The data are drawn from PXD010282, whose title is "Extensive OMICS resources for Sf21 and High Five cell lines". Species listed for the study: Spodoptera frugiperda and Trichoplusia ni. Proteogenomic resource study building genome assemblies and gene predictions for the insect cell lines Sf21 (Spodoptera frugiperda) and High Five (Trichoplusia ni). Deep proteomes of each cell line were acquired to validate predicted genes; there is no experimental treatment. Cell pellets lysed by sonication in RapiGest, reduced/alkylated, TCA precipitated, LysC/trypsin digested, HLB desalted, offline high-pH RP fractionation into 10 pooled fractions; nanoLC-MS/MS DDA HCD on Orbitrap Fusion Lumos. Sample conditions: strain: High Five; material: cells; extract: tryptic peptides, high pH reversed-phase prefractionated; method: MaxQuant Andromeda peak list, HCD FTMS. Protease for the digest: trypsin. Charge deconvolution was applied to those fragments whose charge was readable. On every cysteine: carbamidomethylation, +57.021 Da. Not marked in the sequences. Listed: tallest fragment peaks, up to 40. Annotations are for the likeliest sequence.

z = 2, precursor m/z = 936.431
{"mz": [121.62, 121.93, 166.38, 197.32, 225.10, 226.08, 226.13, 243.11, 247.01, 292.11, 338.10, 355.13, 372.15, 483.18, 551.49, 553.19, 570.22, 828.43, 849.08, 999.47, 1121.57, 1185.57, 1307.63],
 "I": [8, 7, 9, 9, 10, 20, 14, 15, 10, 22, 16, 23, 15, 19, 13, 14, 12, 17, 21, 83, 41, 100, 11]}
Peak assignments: 999.47 -> y9, 1185.57 -> y11 +SV, 243.11 -> b2 +QN, 372.15 -> b3 +E, 1121.57 -> y11-CH4SO, 225.10 -> b2-H2O, 226.08 -> b2-NH3, 355.13 -> b3-NH3, 483.18 -> b4-H2O, 570.22 -> b5-H2O
Possible peptides: {"QNEESVSVGEVMAM[Oxidation]FAK": "45%", "QNEESVSVGEVM[Oxidation]AMFAK": "45%"}
The peaks do not settle the modification site.
Taxon: Trichoplusia ni; Measured neutral mass: 1870.847 Da